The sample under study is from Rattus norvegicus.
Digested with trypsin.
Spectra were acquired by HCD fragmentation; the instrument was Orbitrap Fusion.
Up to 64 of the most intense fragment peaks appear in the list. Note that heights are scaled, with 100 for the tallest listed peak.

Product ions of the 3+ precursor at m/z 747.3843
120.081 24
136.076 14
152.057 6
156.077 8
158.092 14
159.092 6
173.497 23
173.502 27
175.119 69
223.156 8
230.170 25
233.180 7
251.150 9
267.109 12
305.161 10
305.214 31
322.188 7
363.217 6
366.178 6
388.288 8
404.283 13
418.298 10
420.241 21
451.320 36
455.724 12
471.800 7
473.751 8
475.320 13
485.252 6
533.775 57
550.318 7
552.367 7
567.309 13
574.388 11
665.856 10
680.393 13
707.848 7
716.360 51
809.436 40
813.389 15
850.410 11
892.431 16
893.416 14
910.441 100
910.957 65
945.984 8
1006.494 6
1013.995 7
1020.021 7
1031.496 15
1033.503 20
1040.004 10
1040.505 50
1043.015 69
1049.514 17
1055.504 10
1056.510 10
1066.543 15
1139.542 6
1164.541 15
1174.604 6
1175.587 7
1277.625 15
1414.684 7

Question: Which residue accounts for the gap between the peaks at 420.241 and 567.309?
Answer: Between the peaks lies a gap of 147.068, matching phenylalanine (F), for which the residue mass is 147.068.

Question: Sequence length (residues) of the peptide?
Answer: 16 amino acid residues.

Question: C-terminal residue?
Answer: R, that is, arginine.

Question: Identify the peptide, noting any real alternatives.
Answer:
1. [TMTpro]-DFIEHLDRPPGSSYFR (0.99)

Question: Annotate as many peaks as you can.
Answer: 175.12 (y1), 322.19 (y2), 485.25 (y3), 813.39 (y7), 910.44 (y8), 455.72 (y8++), 1066.54 (y9), 533.78 (y9++), 716.36 (y12++), 910.96 (y15++), 420.24 (b1), 567.31 (b2), 680.39 (b3), 809.44 (b4), 473.75 (b5++), 1174.60 (b7), 665.86 (b8++), 158.09 (y1-NH3), 305.16 (y2-NH3), 892.43 (y8-H2O), 893.42 (y8-NH3), 1049.51 (y9-NH3), 1164.54 (y10-NH3), 1277.63 (y11-NH3), 1414.68 (y12-NH3), 707.85 (y12-NH3++), 223.16 (internal HL-CO), 251.15 (internal HL), 267.11 (internal EH), 366.18 (internal HLD), 120.08 (imm(F)), 136.08 (imm(Y)), 305.21 (intact tag)

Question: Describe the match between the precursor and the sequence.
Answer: Using the theoretical m/z of 747.3855, one obtains an error of -1.6 ppm.